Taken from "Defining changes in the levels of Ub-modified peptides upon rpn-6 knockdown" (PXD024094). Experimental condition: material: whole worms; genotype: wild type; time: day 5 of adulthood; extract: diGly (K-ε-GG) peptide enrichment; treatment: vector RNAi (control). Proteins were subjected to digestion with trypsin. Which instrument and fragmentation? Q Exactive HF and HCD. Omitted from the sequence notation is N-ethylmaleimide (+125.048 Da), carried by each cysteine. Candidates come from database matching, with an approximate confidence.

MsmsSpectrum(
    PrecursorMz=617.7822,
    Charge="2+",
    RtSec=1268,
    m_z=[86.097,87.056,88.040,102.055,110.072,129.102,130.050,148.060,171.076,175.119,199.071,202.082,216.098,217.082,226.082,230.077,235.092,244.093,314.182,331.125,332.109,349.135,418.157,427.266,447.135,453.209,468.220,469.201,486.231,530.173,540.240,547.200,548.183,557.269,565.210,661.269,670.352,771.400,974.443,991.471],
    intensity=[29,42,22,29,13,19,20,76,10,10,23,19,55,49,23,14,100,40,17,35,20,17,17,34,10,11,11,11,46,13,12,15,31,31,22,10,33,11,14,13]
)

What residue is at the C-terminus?
Glutamate (E)

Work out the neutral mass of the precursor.
Applying (m/z − 1.00728) × 2 yields 1233.550 Da.

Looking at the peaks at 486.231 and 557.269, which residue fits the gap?
The separation is 71.038, consistent with alanine (A) at residue mass 71.037.

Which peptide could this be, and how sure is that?
NEK[+114.0429]AITDNSE [very strong]

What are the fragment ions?
L/I immonium 86.097
a1 87.056
D immonium 88.040
E immonium 102.055
y1-18 130.050
y1 148.060
int. NS 202.082
a2 216.098
y2-18 217.082
b2-18 226.082
int. DN 230.077
y2 235.092
b2 244.093
int. K[+114.0429]A 314.182
y3-18 331.125
y3-17 332.109
y3 349.135
int. TDNS 418.157
int. K[+114.0429]AI 427.266
y4-17 447.135
b3-18 468.220
b3-17 469.201
b3 486.231
b4-17 540.240
y5-18 547.200
y5-17 548.183
b4 557.269
y5 565.210
y6-17 661.269
b5 670.352
b6 771.400
y8-17 974.443
y8 991.471